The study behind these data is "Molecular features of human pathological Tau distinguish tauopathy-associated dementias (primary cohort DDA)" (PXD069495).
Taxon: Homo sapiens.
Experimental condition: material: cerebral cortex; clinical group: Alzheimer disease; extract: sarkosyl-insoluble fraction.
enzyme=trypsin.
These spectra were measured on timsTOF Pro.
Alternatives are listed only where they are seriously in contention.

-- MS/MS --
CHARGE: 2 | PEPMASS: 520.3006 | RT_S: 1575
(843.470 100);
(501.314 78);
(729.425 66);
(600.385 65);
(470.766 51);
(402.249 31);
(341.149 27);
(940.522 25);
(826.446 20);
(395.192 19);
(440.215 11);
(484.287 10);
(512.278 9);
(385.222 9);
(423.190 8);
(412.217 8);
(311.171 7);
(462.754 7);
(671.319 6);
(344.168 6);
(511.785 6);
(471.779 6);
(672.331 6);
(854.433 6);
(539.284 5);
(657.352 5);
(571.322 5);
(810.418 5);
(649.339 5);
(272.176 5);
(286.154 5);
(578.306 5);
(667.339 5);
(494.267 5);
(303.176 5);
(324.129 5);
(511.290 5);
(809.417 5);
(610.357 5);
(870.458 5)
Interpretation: VPNEVVVQR - firm
PTMs: none | Molecular formula: C45H78N14O14 | Error: +4.3 ppm | Bond coverage: 7 of 8 | Specificity: one end was not made by the enzyme | Residues whose order the peaks leave open: Q8-R9
Labelled peaks:
843.470 y7
501.314 y4
729.425 y6
600.385 y5
470.766 y8 2+
402.249 y3
341.149 internal PNE
940.522 y8
826.446 y7-NH3
440.215 b4
484.287 y4-NH3
385.222 y3-NH3
423.190 b4-NH3
412.217 a4
311.171 b3
511.785 precursor-NH3 2+
539.284 b5
286.154 y2-NH3
303.176 y2
511.290 precursor-H2O 2+